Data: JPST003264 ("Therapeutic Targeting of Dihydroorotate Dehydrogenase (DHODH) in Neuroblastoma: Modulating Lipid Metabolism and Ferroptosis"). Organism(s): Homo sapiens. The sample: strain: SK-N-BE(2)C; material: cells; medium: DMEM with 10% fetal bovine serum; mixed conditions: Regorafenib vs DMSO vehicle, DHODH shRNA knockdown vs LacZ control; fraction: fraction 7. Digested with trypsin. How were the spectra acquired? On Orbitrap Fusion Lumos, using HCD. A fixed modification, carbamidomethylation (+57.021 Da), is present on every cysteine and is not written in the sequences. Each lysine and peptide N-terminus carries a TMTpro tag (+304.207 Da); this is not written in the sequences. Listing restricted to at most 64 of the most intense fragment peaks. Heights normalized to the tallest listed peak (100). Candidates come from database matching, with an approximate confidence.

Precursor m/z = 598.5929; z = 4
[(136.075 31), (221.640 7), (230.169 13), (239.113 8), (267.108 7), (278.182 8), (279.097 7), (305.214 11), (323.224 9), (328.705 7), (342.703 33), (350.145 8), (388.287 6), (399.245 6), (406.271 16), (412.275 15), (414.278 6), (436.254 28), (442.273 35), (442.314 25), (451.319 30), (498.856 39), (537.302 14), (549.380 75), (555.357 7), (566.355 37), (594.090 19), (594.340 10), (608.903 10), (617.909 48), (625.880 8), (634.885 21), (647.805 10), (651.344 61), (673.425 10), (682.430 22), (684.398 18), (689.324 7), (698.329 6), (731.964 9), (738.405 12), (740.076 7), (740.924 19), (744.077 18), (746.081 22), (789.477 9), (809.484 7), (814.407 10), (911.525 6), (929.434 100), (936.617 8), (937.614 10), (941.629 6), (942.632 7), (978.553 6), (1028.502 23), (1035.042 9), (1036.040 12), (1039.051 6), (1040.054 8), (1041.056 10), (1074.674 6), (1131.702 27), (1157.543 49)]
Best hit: MTNYDVEHTIKK, 99%
Modified residues: only the fixed ones; Chemical formula: C88[13C]21H178N20[15N]6O30S; Calculated monoisotopic mass: 2390.3450 Da; Share of listed intensity explained: 61%; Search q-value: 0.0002; Organism: Homo sapiens; Measured neutral mass: 2390.342 Da
Fragment ions: 451.319 -> y(1) +K, 442.314 -> y(2)^2 +K, 498.856 -> y(3)^2 +I, 549.380 -> y(4)^2 +T, 617.909 -> y(5)^2 +H, 412.275 -> y(5)^3, 682.430 -> y(6)^2 +E, 731.964 -> y(7)^2 +V, 789.477 -> y(8)^2 +D, 978.553 -> y(11)^2 +TNY, 436.254 -> b(1) +M, 537.302 -> b(2) +T, 651.344 -> b(3) +N, 814.407 -> b(4) +Y, 929.434 -> b(5) +D, 1028.502 -> b(6) +V, 1157.543 -> b(7) +E, 647.805 -> b(8)^2 +H, 698.329 -> b(9)^2 +T, 608.903 -> y(5)-H2O^2, 673.425 -> y(6)-H2O^2, 689.324 -> b(9)-H2O^2, 594.090 -> precursor-H2O^4, 594.340 -> precursor-NH3^4, 239.113 -> int(HT), 267.108 -> int(EH), 279.097 -> int(YD), 136.075 -> imm Y, 305.214 -> whole tag